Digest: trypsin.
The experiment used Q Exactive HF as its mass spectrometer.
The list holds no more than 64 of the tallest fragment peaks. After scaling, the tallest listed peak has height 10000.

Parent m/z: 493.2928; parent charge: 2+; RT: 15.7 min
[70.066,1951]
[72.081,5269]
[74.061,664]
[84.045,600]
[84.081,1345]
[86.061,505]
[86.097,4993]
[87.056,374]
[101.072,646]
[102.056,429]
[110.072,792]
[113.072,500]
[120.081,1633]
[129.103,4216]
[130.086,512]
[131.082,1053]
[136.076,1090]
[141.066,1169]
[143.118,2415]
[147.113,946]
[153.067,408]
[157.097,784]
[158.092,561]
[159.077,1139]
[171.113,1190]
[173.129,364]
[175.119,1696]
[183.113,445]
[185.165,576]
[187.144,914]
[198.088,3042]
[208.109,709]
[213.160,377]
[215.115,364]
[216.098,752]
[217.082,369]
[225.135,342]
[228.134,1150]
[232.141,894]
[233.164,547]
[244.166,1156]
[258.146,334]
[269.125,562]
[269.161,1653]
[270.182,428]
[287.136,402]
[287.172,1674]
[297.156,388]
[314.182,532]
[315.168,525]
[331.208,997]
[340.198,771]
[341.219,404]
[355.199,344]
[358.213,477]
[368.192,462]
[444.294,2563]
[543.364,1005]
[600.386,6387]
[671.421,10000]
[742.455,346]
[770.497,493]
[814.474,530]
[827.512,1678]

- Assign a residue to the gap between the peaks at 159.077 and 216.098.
  The difference is 57.021, which corresponds to glycine (G), residue mass 57.021.

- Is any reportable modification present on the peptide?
  No modification to report.

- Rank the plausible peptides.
  GTGVAGVIVGR (near certain)

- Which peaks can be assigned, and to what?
  175.119 -> y1+, 232.141 -> y2+, 331.208 -> y3+, 444.294 -> y4+, 543.364 -> y5+, 600.386 -> y6+, 671.421 -> y7+, 770.497 -> y8+, 827.512 -> y9+, 159.077 -> b2+, 216.098 -> b3+, 315.168 -> b4+, 158.092 -> y1-NH3+, 215.115 -> y2-NH3+, 314.182 -> y3-NH3+, 141.066 -> b2-H2O+, 198.088 -> b3-H2O+, 297.156 -> b4-H2O+, 368.192 -> b5-H2O+, 131.082 -> a2+, 287.172 -> a4+, 129.103 -> internal-GV-CO, 143.118 -> internal-VA-CO, 157.097 -> internal-GV, 171.113 -> internal-VA, 185.165 -> internal-VI-CO, 213.160 -> internal-VI, 228.134 -> internal-GVA, 258.146 -> internal-TGV, 270.182 -> internal-GVI, 341.219 -> internal-AGVI, 72.081 -> imm(V), 74.061 -> imm(T), 86.097 -> imm(L/I)